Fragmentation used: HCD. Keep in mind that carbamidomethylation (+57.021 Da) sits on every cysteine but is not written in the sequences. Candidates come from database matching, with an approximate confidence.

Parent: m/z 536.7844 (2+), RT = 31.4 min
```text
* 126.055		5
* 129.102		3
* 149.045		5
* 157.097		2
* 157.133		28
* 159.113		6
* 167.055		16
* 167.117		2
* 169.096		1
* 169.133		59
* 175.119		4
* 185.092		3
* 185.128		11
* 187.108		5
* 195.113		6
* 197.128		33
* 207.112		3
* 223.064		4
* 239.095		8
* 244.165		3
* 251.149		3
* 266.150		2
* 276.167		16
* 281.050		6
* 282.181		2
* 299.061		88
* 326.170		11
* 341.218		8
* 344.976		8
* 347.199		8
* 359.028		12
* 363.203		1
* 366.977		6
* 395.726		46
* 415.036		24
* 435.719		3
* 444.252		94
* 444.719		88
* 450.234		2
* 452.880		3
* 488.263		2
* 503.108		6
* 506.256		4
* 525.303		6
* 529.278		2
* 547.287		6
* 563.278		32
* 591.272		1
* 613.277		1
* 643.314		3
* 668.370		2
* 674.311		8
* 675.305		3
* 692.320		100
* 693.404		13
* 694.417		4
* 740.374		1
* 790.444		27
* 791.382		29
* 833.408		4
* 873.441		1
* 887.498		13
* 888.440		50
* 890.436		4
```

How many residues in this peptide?
Peptide length = 10 residues.

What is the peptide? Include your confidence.
#1 ALPVEGTETR, probability 99%

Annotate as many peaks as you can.
692.320 y6, 444.719 y8++, 888.440 y8, 563.278 y5, 791.382 y7, 157.133 a2, 276.167 y2, 326.170 PVE internal, 185.128 b2, 674.311 y6-H2O, 175.119 y1, 506.256 y4, 435.719 y8-H2O++, 167.117 b2-H2O, 282.181 b3

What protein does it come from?
COP9 signalosome complex subunit 5 (COPS5, Q92905), residues 97 to 106.

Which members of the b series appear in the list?
b2 and b3.

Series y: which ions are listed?
y1, y2, y4, y5, y6, y7 and y8.

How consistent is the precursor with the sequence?
The m/z should be 536.7853 in theory, so the error is -1.7 ppm.